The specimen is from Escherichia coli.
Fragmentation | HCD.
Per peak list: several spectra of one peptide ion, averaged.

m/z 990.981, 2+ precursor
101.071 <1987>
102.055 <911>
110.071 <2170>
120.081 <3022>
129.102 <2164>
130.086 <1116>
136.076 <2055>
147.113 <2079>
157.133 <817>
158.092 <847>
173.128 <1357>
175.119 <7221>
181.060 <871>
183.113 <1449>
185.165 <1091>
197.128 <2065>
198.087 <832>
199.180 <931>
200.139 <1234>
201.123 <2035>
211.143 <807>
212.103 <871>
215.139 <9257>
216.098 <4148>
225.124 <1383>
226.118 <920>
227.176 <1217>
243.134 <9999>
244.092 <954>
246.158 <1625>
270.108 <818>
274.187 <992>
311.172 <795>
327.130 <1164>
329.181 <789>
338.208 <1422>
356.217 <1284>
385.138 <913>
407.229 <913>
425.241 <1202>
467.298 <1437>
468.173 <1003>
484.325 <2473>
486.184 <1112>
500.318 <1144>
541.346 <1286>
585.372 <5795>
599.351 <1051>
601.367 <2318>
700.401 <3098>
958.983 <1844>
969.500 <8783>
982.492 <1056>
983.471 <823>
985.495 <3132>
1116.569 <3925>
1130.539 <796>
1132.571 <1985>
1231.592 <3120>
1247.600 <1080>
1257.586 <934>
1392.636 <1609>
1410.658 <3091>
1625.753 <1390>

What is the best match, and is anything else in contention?
ELLSQYDFPG[Oxidation]DDTPIVR
ID confidence: 99%

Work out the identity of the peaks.
y1 175.119 | y2 274.187 | y4 484.325 | y5 585.372 | y6 700.401 | y9 985.495 | y10 1132.571 | y11 1247.600 | y12 1410.658 | y14 1625.753 | b2 243.134 | b3 356.217 | y1-NH3 158.092 | y4-NH3 467.298 | y12-H2O 1392.636 | b2-H2O 225.124 | b3-H2O 338.208 | b4-H2O 425.241 | a1 102.055 | a2 215.139 | internal LS-CO 173.128 | internal LS-H2O 183.113 | internal SQ-H2O 198.087 | internal LL-CO 199.180 | internal LS 201.123 | internal PI 211.143 | internal SQ 216.098 | internal LL 227.176 | internal LSQ-H2O 311.172 | internal LSQ 329.181 | immonium Q 101.071 | immonium F 120.081 | immonium Y 136.076

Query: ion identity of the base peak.
The annotation at m/z 243.134 is b2, which stands for the first 2 residues (EL), charge 1+.

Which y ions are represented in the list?
y1, y2, y4, y5, y6, y9, y10, y11, y12 and y14.

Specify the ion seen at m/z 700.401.
mz=700.401; ion=y6; description=the last 6 residues (DTPIVR), charge 1+

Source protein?
Elongation factor Tu 2 (tufB, P0CE48), residues 156 to 172; it is shared, with other genes numbering 1.